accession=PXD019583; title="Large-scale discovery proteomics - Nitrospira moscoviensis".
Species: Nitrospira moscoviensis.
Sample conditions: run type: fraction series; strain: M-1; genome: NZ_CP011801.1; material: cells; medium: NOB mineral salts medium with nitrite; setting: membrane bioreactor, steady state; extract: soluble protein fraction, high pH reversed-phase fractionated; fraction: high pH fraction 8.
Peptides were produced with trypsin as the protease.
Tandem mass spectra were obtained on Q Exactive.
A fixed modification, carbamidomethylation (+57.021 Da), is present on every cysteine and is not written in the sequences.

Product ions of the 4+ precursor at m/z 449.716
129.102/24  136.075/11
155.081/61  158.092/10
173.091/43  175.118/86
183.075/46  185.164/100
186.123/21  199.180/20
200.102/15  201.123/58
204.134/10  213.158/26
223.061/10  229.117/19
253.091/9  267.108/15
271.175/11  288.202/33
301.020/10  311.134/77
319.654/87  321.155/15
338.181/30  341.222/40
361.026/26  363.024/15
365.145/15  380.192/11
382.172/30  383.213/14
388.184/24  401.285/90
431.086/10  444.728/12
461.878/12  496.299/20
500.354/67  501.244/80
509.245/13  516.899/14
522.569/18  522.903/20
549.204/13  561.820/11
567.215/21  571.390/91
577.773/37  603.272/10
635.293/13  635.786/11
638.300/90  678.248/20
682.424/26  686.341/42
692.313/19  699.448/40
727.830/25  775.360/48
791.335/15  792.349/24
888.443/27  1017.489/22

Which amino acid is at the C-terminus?
R = arginine.

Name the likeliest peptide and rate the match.
* IVEANDHEIHHYYR | 0.99

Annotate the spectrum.
175.118 (y1+); 338.181 (y2+); 501.244 (y3+); 638.300 (y4+); 319.654 (y4++); 775.360 (y5+); 388.184 (y5++); 888.443 (y6+); 444.728 (y6++); 1017.489 (y7+); 509.245 (y7++); 577.773 (y8++); 635.293 (y9++); 692.313 (y10++); 461.878 (y10+++); 727.830 (y11++); 792.349 (y12++); 213.158 (b2+); 158.092 (y1-NH3+); 321.155 (y2-NH3+); 185.164 (a2+); 201.123 (int VE-CO); 229.117 (int VE); 253.091 (int DH); 267.108 (int HE); 380.192 (int HEI); 136.075 (Imm-Y)
Probable co-eluting peptide: EAQAVLIR (2+, m/z 450.27): 288.202 (y2+); 401.285 (y3+); 500.354 (y4+); 571.390 (y5+); 699.448 (y6+)